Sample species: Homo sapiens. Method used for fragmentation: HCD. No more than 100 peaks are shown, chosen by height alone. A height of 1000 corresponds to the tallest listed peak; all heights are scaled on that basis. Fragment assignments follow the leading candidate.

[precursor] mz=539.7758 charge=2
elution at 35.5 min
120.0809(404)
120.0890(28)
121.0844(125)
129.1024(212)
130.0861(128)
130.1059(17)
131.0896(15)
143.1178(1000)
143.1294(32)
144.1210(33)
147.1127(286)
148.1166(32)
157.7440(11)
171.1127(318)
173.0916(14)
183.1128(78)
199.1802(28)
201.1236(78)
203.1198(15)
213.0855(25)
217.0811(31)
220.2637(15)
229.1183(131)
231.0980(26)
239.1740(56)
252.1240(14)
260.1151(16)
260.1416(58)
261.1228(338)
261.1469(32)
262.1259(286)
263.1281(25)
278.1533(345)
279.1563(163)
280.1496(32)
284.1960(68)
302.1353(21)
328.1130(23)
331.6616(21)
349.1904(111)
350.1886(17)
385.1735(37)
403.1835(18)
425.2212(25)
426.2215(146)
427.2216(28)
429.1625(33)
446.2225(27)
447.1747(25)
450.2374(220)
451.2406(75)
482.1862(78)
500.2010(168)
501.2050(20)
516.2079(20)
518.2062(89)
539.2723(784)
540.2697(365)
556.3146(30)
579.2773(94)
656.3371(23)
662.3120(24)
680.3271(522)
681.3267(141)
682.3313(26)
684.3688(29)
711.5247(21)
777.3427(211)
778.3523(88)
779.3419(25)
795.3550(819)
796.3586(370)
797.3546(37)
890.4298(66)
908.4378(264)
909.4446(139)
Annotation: y1 147.1127, y2 278.1533, y3 349.1904, y4 450.2374, y5 579.2773, y6 680.3271, y7 795.3550, y8 908.4378, b2 171.1127, b3 284.1960, y1-H2O 129.1024, y1-NH3 130.0861, y2-H2O 260.1416, y6-H2O 662.3120, y6-H2O²⁺ 331.6616, y7-H2O 777.3427, y8-H2O 890.4298, a2 143.1178, int TA 173.0916, int ID-CO 201.1236, int TE-H2O 213.0855, int DT 217.0811, int ID 229.1183, int TE 231.0980, int ETA 302.1353, int TETA 403.1835, int DTET 447.1747, y1-H2O+i 130.1059, y1-NH3+i 131.0896, a2+i 144.1210, y1+i 148.1166, y4+i 451.2406, y6+i 681.3267, y6+2i 682.3313, y7-H2O+i 778.3523, y7+i 796.3586, y8+i 909.4446
Peptide candidates:
* GLIDTETAMK	0.99
Mods: none
Elemental formula: C45H79N11O17S
Theoretical neutral mass: 1077.5376 Da
Mass error: -0.5 ppm
Protein: 11-beta-hydroxysteroid dehydrogenase 1 (HSD11B1, P28845)
Residues: 216-225
Protein's organism: Homo sapiens
Residues whose order the peaks leave open: G1-L2